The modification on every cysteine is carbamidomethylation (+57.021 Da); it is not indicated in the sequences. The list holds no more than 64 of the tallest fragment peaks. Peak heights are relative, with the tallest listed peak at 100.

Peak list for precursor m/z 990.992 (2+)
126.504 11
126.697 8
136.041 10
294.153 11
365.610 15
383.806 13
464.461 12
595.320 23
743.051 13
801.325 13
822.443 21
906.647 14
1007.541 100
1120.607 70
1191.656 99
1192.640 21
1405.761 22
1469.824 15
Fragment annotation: y5 (595.32), y7 (822.44), y9 (1007.54), y10 (1120.61), y11 (1191.66), y13 (1405.76)
Call: VAEEM[+15.9949]DVALGQQVGYSIR
How sure: 90%
Competing matches: none
Modifications: oxidation on M5 | Bonds covered: 6 of 17 | Observed mass: 1979.969 Da | Residues the ladder does not order: V1-M5, D6-V7, G10-Q11, Q12-V13, G14-R18

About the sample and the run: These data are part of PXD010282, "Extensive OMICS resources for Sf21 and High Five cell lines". Species listed for the study: Spodoptera frugiperda and Trichoplusia ni. Experimental condition: strain: High Five; material: cells; extract: tryptic peptides, high pH reversed-phase prefractionated; method: MaxQuant Andromeda peak list, HCD FTMS. Proteins were digested with trypsin. Fragments with a clear isotope pattern were recalculated as singly charged ions.